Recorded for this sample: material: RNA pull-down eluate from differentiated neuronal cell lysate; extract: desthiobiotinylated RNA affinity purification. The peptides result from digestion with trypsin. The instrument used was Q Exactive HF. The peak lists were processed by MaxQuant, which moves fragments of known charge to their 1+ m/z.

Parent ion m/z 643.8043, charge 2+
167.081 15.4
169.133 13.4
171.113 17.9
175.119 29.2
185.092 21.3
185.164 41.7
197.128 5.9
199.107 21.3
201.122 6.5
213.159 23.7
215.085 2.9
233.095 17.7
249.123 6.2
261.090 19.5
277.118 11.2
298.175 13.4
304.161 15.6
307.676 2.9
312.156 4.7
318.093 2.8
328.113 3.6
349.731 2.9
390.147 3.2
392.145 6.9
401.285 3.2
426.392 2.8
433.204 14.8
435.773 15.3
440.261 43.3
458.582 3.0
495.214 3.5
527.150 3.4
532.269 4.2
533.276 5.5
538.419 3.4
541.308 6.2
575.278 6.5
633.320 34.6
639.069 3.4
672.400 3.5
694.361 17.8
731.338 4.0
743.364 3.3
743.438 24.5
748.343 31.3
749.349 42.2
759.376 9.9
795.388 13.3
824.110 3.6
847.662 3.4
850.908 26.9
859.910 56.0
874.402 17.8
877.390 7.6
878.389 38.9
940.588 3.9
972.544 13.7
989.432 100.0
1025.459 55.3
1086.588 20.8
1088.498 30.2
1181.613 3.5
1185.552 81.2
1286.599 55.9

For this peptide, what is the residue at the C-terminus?
Arginine, R.

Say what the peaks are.
- 175.119: y1
- 440.261: y4
- 541.308: y5
- 759.376: y6
- 874.402: y7
- 989.432: y8
- 495.214: y8++
- 1088.498: y9
- 1185.552: y10
- 199.107: b2
- 298.175: b3
- 171.113: a2
- 1286.599: p
- 312.156: int PVD

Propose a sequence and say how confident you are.
TPVDDW[+31.9898]TPPAR
Reliability: 90%

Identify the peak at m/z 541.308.
m/z 541.308 is assigned as y5, that is, the last 5 residues (TPPAR), charge 1+.

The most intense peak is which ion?
m/z: 989.432 | Ion: y8 | Description: the last 8 residues (DDWTPPAR), charge 1+

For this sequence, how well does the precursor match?
That is an error of +0.1 ppm, since the calculated m/z is 643.8042.